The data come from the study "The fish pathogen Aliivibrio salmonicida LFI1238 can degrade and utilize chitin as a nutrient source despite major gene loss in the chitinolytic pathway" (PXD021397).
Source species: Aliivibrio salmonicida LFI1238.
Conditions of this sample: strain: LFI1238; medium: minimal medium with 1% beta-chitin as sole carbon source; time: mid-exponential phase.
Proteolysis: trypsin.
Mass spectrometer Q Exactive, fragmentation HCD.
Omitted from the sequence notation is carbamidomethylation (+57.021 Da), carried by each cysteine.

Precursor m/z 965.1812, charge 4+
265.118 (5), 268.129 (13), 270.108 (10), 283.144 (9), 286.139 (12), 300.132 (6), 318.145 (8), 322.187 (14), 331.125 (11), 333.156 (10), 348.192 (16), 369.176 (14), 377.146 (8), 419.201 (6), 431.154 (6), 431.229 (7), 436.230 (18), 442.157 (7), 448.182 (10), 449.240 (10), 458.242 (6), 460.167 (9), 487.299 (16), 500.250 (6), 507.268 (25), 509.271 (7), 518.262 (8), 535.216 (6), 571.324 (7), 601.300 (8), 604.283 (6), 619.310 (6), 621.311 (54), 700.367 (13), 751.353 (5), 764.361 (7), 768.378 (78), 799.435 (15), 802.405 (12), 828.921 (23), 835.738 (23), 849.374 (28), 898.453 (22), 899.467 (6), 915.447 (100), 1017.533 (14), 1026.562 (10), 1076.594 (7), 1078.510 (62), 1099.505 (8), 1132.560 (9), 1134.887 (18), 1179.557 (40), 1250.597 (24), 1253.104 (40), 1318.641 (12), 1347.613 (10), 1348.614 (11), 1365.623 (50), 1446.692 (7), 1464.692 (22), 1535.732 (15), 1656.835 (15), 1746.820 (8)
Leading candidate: TVFTSTYNNAETNDETSADNFAVDATYFFNANFR [very likely]
Modified residues: none; Theoretical neutral mass: 3856.6765 Da; Precursor mass error: +5.0 ppm; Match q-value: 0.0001; From protein: Major outer membrane protein OmpU (ompU, B6END2); Location: 257-290; Species: Aliivibrio salmonicida
Peak assignments: 265.118 is internal TY, 286.139 is internal AVD, 300.132 is internal NNA, 322.187 is y2+, 331.125 is internal TND, 333.156 is internal NFA, 348.192 is b3+, 377.146 is internal DNF, 419.201 is y3-NH3+, 431.229 is b4-H2O+, 436.230 is y3+, 448.182 is internal ADNF, 449.240 is b4+, 460.167 is internal ETND, 507.268 is y4+, 518.262 is b5-H2O+, 604.283 is y5-NH3+, 619.310 is b6-H2O+, 621.311 is y5+, 751.353 is y6-NH3+, 768.378 is y6+, 915.447 is y7+, 1078.510 is y8+, 1099.505 is b10+, 1179.557 is y9+, 1250.597 is y10+, 1347.613 is y11-H2O+, 1348.614 is y11-H2O+ 13C, 1365.623 is y11+, 1446.692 is y12-H2O+, 1464.692 is y12+, 1535.732 is y13+